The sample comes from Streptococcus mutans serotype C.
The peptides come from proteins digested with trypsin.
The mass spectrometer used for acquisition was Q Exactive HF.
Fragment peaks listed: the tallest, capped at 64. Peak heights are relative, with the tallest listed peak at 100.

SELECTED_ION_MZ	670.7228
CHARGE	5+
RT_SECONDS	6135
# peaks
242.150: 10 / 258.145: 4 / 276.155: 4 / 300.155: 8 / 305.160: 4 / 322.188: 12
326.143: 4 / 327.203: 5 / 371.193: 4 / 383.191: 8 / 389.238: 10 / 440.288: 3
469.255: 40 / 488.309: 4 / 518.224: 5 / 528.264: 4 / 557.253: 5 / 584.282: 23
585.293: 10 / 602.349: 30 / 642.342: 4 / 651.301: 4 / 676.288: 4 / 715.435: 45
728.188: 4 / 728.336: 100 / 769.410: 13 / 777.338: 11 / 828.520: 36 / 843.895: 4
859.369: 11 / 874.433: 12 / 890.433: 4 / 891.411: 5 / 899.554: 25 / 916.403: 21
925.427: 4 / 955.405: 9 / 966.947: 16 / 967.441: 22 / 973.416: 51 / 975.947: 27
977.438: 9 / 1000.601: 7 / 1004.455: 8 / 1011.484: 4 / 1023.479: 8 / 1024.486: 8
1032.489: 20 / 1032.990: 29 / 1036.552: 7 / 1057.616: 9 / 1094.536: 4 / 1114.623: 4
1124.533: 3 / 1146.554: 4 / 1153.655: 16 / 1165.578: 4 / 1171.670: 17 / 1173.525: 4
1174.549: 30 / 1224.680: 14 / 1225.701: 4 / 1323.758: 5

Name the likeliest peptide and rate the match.
  AVMDTIKDYHPKGDDYTIISIGGMGSDFFR 98%

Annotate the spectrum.
- 258.145: int. SIG
- 305.160: y2-NH3
- 322.188: y2
- 469.255: y3
- 518.224: b5
- 584.282: y4
- 676.288: int. PKGDDY
- 728.336: y6
- 843.895: b15++
- 859.369: y7
- 874.433: b8
- 916.403: y8
- 925.427: b16++
- 955.405: y9-H2O
- 966.947: b17-H2O++
- 967.441: b17-NH3++
- 973.416: y9
- 975.947: b17++
- 1023.479: b18-H2O++
- 1032.489: b18++
- 1032.990: b18++ isotope
- 1146.554: a10
- 1173.525: y11
- 1174.549: b10